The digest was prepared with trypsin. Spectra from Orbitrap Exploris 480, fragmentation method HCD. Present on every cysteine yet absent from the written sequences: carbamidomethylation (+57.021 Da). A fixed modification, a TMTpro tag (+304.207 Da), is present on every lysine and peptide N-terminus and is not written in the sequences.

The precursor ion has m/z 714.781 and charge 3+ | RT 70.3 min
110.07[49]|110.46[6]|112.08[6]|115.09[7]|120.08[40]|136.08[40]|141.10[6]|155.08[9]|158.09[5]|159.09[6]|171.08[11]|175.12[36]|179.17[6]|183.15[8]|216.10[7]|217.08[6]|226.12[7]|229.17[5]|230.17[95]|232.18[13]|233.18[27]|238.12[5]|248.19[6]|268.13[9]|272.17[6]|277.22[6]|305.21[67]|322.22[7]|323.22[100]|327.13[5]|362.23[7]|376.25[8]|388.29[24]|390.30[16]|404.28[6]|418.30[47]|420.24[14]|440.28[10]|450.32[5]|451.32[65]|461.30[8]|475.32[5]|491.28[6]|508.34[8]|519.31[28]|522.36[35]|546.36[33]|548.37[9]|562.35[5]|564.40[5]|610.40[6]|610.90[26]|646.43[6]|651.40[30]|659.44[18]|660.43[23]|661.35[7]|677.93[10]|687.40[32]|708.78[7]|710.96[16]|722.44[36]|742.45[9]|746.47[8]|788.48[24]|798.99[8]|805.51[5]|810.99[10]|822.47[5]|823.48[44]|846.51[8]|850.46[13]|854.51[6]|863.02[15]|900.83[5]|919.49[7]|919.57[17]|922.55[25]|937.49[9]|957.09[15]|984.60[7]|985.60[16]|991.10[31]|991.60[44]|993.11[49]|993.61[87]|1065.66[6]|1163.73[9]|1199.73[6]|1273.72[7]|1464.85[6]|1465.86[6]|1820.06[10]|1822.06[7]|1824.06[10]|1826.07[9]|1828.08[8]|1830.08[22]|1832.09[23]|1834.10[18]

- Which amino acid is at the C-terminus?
  Lysine (K).

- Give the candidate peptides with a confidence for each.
  LQLEKVTAEAK
Reliability: high, 99%

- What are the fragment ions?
  y1 451.32
y2 522.36
y3 651.40
y4 722.44
y5 823.48
y6 922.55
y7^2+ 677.93
y8^2+ 742.45
y9^2+ 798.99
y10^2+ 863.02
b1 418.30
b2 546.36
b3 659.44
b4 788.48
b5^2+ 610.90
b6^2+ 660.43
b7^2+ 710.96
b8^2+ 746.47
b9^2+ 810.99
b10^2+ 846.51
y10-NH3^2+ 854.51
a1 390.30
precursor-H2O^3+ 708.78
cleaved tag 305.21

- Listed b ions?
  b1, b2, b3, b4, b5, b6, b7, b8, b9 and b10.

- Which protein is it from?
  Myosin-10 (MYH10, P35580), residues 969 to 979; number of other genes with the same peptide: 1.

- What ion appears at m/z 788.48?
  m/z 788.48 is assigned as b4, that is, the first 4 residues (LQLE), charge 1+.